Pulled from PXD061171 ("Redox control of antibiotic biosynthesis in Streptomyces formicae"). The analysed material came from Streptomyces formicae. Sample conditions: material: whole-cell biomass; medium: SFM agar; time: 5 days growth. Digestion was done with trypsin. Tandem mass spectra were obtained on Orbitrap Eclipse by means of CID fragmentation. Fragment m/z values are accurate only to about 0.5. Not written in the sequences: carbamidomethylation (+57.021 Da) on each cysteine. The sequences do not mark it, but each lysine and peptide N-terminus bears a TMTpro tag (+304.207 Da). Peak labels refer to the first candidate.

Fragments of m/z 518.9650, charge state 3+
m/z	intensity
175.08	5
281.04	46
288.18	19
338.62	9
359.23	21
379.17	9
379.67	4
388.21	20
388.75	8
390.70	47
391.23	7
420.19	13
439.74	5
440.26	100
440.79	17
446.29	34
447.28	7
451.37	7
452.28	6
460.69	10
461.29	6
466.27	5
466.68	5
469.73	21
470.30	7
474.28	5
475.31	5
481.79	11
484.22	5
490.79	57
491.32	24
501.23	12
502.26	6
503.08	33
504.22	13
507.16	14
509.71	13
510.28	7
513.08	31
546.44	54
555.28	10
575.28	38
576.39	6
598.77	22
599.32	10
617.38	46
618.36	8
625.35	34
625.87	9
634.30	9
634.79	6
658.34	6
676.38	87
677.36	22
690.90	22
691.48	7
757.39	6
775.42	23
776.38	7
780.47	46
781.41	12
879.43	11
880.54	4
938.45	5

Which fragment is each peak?
175.08	y1+ +R
288.18	y2+ +L
359.23	y3+ +A
446.29	y4+ +S
575.28	y5+ +E
676.38	y6+ +T
338.62	y6++
775.42	y7+ +V
388.21	y7++
938.45	y8+ +Y
469.73	y8++
617.38	b4+
780.47	b5+ +Y
879.43	b6+ +V
440.26	b6++
490.79	b7++ +T
555.28	b8++ +E
598.77	b9++ +S
634.30	b10++ +A
690.90	b11++ +L
658.34	y6-H2O+
757.39	y7-H2O+
379.17	y7-H2O++
460.69	y8-H2O++
481.79	b7-H2O++
546.44	b8-H2O++
625.35	b10-H2O++
513.08	parent-H2O+++
447.28	y4+ isotope
576.39	y5+ isotope
618.36	b4+ isotope
677.36	y6+ isotope
776.38	y7+ isotope
781.41	b5+ isotope
880.54	b6+ isotope

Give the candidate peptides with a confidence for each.
AGALYVTESALR
Certainty: 99%

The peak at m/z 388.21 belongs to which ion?
The peak at m/z 388.21 is the ion y7++, which here means the last 7 residues (VTESALR), charge 2+.

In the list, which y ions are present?
y1, y2, y3, y4, y5, y6, y7 and y8.

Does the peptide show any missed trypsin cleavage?
The peptide contains none.